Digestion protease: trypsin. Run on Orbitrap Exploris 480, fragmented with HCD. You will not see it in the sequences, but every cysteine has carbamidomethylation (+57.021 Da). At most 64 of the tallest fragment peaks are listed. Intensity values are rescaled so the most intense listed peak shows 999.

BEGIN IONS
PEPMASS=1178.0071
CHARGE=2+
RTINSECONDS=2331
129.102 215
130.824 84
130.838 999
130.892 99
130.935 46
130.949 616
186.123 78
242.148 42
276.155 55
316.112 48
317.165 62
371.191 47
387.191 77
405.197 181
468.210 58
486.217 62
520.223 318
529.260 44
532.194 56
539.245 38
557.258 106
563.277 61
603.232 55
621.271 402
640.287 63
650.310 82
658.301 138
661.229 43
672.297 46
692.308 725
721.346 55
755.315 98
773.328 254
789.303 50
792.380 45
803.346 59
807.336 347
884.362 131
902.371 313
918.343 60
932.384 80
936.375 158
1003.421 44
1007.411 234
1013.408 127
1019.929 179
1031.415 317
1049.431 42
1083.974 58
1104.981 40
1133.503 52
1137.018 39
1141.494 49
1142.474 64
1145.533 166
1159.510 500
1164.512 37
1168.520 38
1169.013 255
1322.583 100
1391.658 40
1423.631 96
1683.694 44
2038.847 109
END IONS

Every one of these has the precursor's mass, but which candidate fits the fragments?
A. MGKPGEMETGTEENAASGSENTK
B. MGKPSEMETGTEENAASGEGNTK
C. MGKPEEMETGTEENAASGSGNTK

C - MGKPEEMETGTEENAASGSGNTK.

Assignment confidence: very strong
Peak annotations:
  129.102 y1-H2O
  317.165 b3
  563.277 y6
  650.310 y7
  672.297 b6
  721.346 y8
  792.380 y9
  803.346 b7
  932.384 b8
  1019.929 y20^2
  1083.974 y21^2
  1164.512 y12
  1169.013 precursor-H2O^2
  1322.583 y14
  1423.631 y15
  1683.694 y17
  2038.847 y20